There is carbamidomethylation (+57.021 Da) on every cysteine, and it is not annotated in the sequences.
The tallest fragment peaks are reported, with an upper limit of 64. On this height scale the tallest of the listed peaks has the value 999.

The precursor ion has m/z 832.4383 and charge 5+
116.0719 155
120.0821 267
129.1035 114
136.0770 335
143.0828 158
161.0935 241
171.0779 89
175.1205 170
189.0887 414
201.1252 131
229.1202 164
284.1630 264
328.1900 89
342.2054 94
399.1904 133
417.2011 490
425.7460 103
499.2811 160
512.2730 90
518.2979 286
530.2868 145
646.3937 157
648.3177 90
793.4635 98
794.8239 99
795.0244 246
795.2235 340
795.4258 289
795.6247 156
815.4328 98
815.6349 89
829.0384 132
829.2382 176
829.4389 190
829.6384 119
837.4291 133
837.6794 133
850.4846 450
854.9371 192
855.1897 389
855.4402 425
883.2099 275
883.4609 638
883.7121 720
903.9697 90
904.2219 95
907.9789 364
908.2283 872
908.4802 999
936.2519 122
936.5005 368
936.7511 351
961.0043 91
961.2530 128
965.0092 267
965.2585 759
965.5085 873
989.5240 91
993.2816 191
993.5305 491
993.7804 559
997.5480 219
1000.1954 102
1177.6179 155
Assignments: y1 at 175.1205, y4 at 518.2979, y5 at 646.3937, y6 at 793.4635, y7 at 850.4846, y7++ at 425.7460, y7+++ at 284.1630, y8 at 997.5480, y8++ at 499.2811, y33^5 at 794.8239, b2 at 189.0887, b4 at 417.2011, b5 at 530.2868, b26+++ at 1000.1954, b2-H2O at 171.0779, b4-H2O at 399.1904, b5-H2O at 512.2730, a2 at 161.0935, precursor-NH3^5 at 829.0384, internal DIV at 328.1900, internal LDI at 342.2054, imm(F) at 120.0821, imm(Y) at 136.0770, y33^5 isotope at 795.0244, y33^5 2nd isotope at 795.2235, y33^5 3rd isotope at 795.4258, precursor-NH3^5 isotope at 829.2382, precursor-NH3^5 2nd isotope at 829.4389, precursor-NH3^5 3rd isotope at 829.6384
Candidates, best first:
  STLDIVLANKDRLNSAIIYDRDFSYNYFGFKTLER - 90%
Modified residues: none; Molecular formula: C189H289N49O57; Share of listed intensity explained: 35%; Cleavages seen: 10 of 34; Organism: Homo sapiens; Observed mass: 4157.155 Da

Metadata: The biological source of the sample is Homo sapiens. The enzyme used for digestion was trypsin. Fragmented by HCD.